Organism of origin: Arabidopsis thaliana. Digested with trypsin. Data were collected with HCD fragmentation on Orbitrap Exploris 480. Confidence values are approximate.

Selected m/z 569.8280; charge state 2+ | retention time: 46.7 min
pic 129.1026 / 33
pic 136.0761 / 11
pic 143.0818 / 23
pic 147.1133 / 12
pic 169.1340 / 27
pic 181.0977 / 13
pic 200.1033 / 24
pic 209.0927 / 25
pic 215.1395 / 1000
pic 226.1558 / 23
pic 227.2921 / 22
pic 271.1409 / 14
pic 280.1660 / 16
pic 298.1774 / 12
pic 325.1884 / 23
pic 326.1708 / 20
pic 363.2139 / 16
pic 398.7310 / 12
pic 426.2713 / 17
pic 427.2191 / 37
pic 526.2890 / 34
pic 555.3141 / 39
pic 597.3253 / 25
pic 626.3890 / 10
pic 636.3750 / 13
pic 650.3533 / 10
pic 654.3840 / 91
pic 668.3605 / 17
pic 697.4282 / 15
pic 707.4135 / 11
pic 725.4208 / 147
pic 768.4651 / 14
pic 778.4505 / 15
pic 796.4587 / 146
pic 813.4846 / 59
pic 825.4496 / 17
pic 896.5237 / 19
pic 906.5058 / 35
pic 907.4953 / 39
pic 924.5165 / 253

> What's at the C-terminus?
Valine, V.

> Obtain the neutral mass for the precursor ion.
By the relation M = (m/z − 1.00728) × 2, M is 1137.641 Da.

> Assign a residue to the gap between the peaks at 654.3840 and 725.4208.
Difference 71.0368, in line with alanine (A) (residue mass 71.0371).

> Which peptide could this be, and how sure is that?
KPTVEVAAQPV [99%]

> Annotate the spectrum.
215.1395 is y2+; 226.1558 is b2+; 426.2713 is b4+; 555.3141 is b5+; 654.3840 is b6+; 725.4208 is b7+; 363.2139 is b7++; 796.4587 is b8+; 398.7310 is b8++; 924.5165 is b9+; 325.1884 is y3-H2O+; 326.1708 is y3-NH3+; 636.3750 is b6-H2O+; 707.4135 is b7-H2O+; 778.4505 is b8-H2O+; 906.5058 is b9-H2O+; 907.4953 is b9-NH3+; 626.3890 is a6+; 697.4282 is a7+; 768.4651 is a8+; 896.5237 is a9+; 143.0818 is AA internal; 200.1033 is AQ internal; 271.1409 is AAQ internal; 280.1660 is PTV-H2O internal; 298.1774 is PTV internal; 427.2191 is PTVE internal; 526.2890 is PTVEV internal; 597.3253 is PTVEVA internal

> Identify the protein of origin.
Putative DNA-binding protein At1g48610 (At1g48610, Q94AD1), residues 148 to 158; number of other genes with the same peptide: 3.